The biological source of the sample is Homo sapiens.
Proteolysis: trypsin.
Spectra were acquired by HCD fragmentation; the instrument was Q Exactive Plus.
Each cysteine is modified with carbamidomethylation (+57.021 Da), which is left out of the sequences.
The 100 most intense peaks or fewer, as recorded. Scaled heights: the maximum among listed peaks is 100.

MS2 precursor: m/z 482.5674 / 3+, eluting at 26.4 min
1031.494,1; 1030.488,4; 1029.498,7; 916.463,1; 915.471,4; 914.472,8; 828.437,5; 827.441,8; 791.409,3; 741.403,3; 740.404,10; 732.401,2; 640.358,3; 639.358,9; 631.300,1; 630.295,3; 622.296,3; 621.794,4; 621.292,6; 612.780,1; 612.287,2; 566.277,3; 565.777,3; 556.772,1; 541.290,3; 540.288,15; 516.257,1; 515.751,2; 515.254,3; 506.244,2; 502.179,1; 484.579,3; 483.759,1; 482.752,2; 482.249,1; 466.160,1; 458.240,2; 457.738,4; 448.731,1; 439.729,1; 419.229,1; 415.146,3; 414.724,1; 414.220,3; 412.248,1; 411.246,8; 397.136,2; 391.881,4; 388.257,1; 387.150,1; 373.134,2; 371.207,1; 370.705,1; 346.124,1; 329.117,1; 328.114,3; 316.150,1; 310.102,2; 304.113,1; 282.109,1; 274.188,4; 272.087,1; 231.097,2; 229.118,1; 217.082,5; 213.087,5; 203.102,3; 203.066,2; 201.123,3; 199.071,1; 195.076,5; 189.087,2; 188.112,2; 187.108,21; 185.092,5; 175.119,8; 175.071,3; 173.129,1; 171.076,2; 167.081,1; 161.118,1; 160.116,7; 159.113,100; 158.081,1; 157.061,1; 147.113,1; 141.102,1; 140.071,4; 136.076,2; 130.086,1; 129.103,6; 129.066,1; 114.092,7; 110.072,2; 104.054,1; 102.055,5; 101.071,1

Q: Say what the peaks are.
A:
- y1+ +R, 175.119
- y2+ +V, 274.188
- y3+ +H, 411.246
- y4+ +E, 540.288
- y5+ +V, 639.358
- y6+ +T, 740.404
- y6++, 370.705
- y7+ +S, 827.441
- y7++, 414.220
- y8+ +S, 914.472
- y8++, 457.738
- y9+ +D, 1029.498
- y9++, 515.254
- y10++ +T, 565.777
- y11++ +E, 630.295
- b2+ +SV, 187.108
- b3+ +E, 316.150
- y8-H2O++, 448.731
- y9-H2O++, 506.244
- y10-H2O++, 556.772
- y11-H2O++, 621.292
- a2+, 159.113
- int SS-H2O, 157.061
- int ST-H2O, 171.076
- int TV-CO, 173.129
- int SS, 175.071
- int ST, 189.087
- int TD-H2O, 199.071
- int TV, 201.123
- int DS, 203.066
- int ET-CO, 203.102
- int ET-H2O, 213.087
- int TD, 217.082
- int VE, 229.118
- int ET, 231.097
- int TDS, 304.113
- int ETD-H2O, 328.114
- int ETD, 346.124
- imm. E, 102.055
- imm. H, 110.072
- a2+ 13C, 160.116
- a2+ 13C2, 161.118
- b2+ 13C, 188.112
- int ETD-H2O 13C, 329.117
- y6++ 13C, 371.207
- y3+ 13C, 412.248
- y7++ 13C, 414.724
- y8++ 13C, 458.240
- y9++ 13C, 515.751
- y9++ 13C2, 516.257
- y4+ 13C, 541.290
- y10++ 13C, 566.277
- y11-H2O++ 13C, 621.794
- y11-H2O++ 13C2, 622.296
- y5+ 13C, 640.358
- y6+ 13C, 741.403
- y7+ 13C, 828.437
- y8+ 13C, 915.471

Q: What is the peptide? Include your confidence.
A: SVETDSSTVEHVR
P(correct): 99%

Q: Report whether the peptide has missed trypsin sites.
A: Missed cleavages: none.

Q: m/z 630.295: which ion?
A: The signal at m/z 630.295 is annotated y11++: the last 11 residues (ETDSSTVEHVR), charge 2+.

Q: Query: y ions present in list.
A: y1, y2, y3, y4, y5, y6, y7, y8, y9, y10 and y11.

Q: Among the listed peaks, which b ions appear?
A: b2 and b3.